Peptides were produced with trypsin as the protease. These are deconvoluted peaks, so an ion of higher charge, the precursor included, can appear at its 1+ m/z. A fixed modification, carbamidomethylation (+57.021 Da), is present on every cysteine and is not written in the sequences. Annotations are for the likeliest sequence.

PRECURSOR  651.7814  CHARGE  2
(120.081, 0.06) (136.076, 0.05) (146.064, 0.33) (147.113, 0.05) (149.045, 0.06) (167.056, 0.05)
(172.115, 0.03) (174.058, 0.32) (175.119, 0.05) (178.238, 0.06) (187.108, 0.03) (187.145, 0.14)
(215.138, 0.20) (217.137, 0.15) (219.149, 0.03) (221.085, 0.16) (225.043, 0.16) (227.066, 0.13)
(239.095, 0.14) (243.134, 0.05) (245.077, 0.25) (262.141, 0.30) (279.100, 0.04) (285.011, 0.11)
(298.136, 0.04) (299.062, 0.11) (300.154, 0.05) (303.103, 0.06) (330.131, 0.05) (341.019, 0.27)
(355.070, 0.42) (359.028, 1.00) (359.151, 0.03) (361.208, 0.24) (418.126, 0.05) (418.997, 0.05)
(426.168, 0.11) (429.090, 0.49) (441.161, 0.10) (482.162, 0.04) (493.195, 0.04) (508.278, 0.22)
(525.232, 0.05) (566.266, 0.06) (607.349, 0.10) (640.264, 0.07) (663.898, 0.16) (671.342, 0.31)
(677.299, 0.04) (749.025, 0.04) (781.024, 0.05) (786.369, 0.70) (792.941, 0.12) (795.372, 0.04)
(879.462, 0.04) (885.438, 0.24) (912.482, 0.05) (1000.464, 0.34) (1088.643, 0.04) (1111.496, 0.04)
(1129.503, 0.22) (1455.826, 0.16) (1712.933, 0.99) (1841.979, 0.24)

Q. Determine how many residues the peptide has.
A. It has 10 residues.

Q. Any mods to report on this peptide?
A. Yep: acetylation on the N-terminus.

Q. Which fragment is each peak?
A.
* 120.081 = imm. F
* 136.076 = imm. Y
* 146.064 = a1
* 147.113 = y1
* 174.058 = b1
* 262.141 = y2
* 303.103 = b2
* 330.131 = internal DVD
* 361.208 = y3
* 418.126 = b3
* 426.168 = internal DYF
* 493.195 = internal DVDY
* 508.278 = y4
* 525.232 = internal VDYF
* 671.342 = y5
* 786.369 = y6
* 885.438 = y7
* 1000.464 = y8
* 1111.496 = y9-H2O
* 1129.503 = y9

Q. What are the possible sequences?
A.
1) (ac)-MEDVDYFVDK (confidence 99%)

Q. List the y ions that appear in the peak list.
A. y1, y2, y3, y4, y5, y6, y7, y8 and y9.

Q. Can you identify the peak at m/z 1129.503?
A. The ion y9 gives the peak at m/z 1129.503; it corresponds to the last 9 residues (EDVDYFVDK), charge 1+.